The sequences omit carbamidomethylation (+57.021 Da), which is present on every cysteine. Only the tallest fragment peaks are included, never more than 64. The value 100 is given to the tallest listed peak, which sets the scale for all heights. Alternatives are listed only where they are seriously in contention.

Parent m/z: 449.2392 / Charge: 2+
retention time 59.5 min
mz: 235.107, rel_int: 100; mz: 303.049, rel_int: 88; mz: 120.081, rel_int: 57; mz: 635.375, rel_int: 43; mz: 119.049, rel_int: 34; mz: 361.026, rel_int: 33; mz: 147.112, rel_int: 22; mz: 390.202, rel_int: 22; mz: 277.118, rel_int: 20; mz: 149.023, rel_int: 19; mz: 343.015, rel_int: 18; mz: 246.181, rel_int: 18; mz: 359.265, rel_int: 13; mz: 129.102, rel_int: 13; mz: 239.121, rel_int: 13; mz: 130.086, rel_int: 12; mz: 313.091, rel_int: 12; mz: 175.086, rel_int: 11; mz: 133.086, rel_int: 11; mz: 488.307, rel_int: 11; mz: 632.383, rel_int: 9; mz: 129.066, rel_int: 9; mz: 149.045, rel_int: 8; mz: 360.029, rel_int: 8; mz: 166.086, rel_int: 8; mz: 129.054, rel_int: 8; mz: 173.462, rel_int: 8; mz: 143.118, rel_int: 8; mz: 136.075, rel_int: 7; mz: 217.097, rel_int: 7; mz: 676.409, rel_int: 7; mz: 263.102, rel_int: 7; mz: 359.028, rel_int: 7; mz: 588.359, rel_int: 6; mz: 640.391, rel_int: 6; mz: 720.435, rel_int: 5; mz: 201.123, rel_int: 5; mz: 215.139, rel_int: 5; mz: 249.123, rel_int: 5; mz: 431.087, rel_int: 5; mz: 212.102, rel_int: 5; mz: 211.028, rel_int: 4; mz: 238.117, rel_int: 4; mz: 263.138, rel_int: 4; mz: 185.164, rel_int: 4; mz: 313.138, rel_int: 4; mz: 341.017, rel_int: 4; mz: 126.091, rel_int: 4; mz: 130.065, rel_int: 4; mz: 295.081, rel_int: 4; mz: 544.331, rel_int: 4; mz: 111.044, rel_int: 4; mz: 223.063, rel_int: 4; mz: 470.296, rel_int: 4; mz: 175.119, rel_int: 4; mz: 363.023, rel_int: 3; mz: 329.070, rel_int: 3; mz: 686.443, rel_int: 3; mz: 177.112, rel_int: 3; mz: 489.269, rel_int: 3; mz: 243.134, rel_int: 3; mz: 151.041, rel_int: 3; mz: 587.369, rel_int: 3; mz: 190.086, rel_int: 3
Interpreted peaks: [(120.08, "imm F"), (129.10, "y1-18"), (130.09, "y1-17"), (147.11, "y1"), (235.11, "a2"), (246.18, "y2"), (263.10, "b2"), (359.27, "y3"), (390.20, "int FEL"), (470.30, "y4-18"), (488.31, "y4"), (489.27, "int FELV"), (635.38, "y5")]
Peptide matches: {"DFFELVK": "strong"}
Modified residues: none
Elemental formula: C44H64N8O12
Monoisotopic mass: 896.4644 Da
Precursor mass error: -0.6 ppm
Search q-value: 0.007
Measured neutral mass: 896.464 Da
Order not shown by the fragments: D1-F2

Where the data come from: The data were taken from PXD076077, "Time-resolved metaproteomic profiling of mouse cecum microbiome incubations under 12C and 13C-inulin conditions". Proteins were digested with trypsin. Fragmentation: HCD; instrument: Orbitrap Fusion.